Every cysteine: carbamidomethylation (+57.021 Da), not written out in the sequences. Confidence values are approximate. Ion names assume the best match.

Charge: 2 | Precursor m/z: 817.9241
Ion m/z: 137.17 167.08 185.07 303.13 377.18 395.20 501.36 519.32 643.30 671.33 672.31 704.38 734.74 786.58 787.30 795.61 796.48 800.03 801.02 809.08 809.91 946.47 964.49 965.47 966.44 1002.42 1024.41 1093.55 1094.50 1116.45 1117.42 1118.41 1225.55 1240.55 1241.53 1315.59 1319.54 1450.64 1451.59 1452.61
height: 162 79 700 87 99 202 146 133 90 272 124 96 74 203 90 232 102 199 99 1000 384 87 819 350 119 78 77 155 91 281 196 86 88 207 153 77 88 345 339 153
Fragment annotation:
167.08 → y1-H2O
185.07 → y1
303.13 → y2-H2O
377.18 → b4-H2O
395.20 → b4
501.36 → y4-H2O
519.32 → y4
643.30 → a6
671.33 → b6
672.31 → b6 isotope
704.38 → y6
809.08 → precursor-H2O(2+)
946.47 → y8-H2O
964.49 → y8
965.47 → y8 isotope
1002.42 → b9
1093.55 → y9
1094.50 → y9 isotope
1116.45 → b10
1117.42 → b10 isotope
1240.55 → y10
1241.53 → y10 isotope
1450.64 → b13
1451.59 → b13 isotope
Sequence: GGNR(+10)FEPYANPTK(+8)R(+10) (prob. 99%)
Mods: a heavy SILAC label on R4, a heavy SILAC label on K13 and a heavy SILAC label on R14
Molecular formula: C52[13C]18H107N13[15N]10O21
Calculated monoisotopic mass: 1633.8319 Da
Explained intensity: 73%
Backbone bonds with an ion: 7 of 13
Protein: Heterogeneous nuclear ribonucleoprotein M (HNRNPM, P52272)
Location: 57-70
Measured neutral mass: 1633.834 Da

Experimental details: The sample analysed here came from Homo sapiens. Run on Orbitrap Fusion. Fragments were measured at unit resolution, so match them within 0.5 m/z.